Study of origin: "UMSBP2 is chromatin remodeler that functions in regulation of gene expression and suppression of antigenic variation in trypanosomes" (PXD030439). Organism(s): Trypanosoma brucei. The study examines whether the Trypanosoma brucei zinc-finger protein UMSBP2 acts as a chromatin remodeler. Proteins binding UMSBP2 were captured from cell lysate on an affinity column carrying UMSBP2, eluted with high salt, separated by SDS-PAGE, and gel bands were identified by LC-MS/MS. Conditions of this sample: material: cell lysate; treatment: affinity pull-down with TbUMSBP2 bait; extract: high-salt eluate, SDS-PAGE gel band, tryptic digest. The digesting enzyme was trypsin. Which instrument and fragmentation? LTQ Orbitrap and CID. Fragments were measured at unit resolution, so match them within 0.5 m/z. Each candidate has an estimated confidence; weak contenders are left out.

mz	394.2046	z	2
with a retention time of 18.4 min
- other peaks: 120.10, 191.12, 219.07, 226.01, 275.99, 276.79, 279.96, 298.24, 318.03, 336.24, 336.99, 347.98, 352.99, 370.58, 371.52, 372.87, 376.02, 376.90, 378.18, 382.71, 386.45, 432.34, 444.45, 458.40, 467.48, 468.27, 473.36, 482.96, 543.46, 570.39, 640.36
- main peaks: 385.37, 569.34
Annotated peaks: y5 = 569.34; y6 +A = 640.36; b2 +FA = 219.07; a2 = 191.12; parent-H2O 2+ = 385.37; y5 isotope = 570.39
Candidates:
1. FATGTYK (confidence 95%)
Elemental formula: C37H54N8O11 | Cleavages seen: 2 of 6 | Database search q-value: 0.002 | Neutral mass: 786.395 Da | Order not shown by the fragments: T3-K7